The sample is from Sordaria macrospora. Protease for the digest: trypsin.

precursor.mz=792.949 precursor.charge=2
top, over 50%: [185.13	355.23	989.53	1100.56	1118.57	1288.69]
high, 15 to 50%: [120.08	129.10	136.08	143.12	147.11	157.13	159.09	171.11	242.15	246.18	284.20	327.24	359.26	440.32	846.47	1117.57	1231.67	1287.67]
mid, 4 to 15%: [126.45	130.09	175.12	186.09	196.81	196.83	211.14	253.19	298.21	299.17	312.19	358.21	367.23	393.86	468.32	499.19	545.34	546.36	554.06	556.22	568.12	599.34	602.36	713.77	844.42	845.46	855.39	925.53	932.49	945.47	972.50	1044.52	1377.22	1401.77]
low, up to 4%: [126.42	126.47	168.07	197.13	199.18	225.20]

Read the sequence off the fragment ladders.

The precursor has m/z 792.949 and charge 2+, which gives a neutral mass of 1583.883 Da.

y series, reading in from the C-terminus, initial value water plus a proton (19.018):
y1 147.11: +128.09 = K
y2 246.18: +99.07 = V
y3 359.26: +113.08 = L/I
y4 545.34: +186.08 = W
y5 602.36: +57.02 = G
y7 845.46: +243.10 = perhaps D + Q, or E + N, or G + W (order unknown)
y8 932.49: +87.03 = S
y9 989.53: +57.04 = G
y10 1117.57: +128.04 = Q
y12 1287.67: +170.10 = perhaps A + V, or G + L/I (order unknown)
Delta mass, final y ion to intact peptide (MH+): 297.22 = a gap, left open

b series, read from the N-terminus, beginning at a proton (1.007):
b2 185.13: +184.12 = perhaps A + L/I (order unknown)
b3 298.21: +113.08 = L/I
b4 355.23: +57.02 = G
b5 468.32: +113.09 = L/I

Partial sequence: [184.12]LGLQGS[243.10]GWLVK. Mass does not tell L from I, so L stands for either.

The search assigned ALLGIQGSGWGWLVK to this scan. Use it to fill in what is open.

AL accounts for the 184.12 gap (calc. 184.121).
GW accounts for the 243.10 gap (calc. 243.101).
Calculated mass 1583.882 Da; observed 1583.883 Da.

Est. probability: 99%
Annotated peaks:
147.11  y(1) +K
246.18  y(2) +V
359.26  y(3) +L
545.34  y(4) +W
602.36  y(5) +G
845.46  y(7) +GW
932.49  y(8) +S
989.53  y(9) +G
1117.57  y(10) +Q
1287.67  y(12) +GI
185.13  b(2) +AL
298.21  b(3) +L
355.23  b(4) +G
468.32  b(5) +I
129.10  y(1)-H2O
130.09  y(1)-NH3
972.50  y(9)-NH3
1100.56  y(10)-NH3
157.13  a(2)
327.24  a(4)
440.32  a(5)
143.12  LG-CO internal
171.11  LG internal
186.09  QG internal
242.15  IQ internal
284.20  LLG internal
299.17  GIQ internal
159.09  immonium W